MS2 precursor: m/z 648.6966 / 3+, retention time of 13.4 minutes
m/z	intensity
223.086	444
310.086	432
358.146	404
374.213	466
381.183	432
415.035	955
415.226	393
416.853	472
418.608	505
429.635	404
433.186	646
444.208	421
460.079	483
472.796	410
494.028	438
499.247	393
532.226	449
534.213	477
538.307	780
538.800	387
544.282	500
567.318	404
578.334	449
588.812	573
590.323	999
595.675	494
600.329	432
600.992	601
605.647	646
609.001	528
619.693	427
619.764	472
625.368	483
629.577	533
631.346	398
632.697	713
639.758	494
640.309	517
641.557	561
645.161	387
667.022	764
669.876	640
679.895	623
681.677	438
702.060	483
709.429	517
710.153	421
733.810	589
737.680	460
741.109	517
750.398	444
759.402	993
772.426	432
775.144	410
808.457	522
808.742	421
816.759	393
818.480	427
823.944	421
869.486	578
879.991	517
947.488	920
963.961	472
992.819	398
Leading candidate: GQLKSGGQLKSGGPAFGQVK, probable
PTMs: none
Chemical formula: C85H142N26O26
Explained intensity: 14%
Precursor neutral mass: 1943.068 Da
Fragment assignments:
ion	m/z
y16^2	759.402
y10	947.488
y11^2	538.307
b9	869.486
y18^2	879.991
y5	578.334
y16-H2O^2	750.398

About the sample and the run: The sample was prepared from Mus musculus. Conditions of this sample: material: muscle; extract: endogenous peptide extract. Digestion: none; peptides measured without protease treatment. Instrument = timsTOF HT.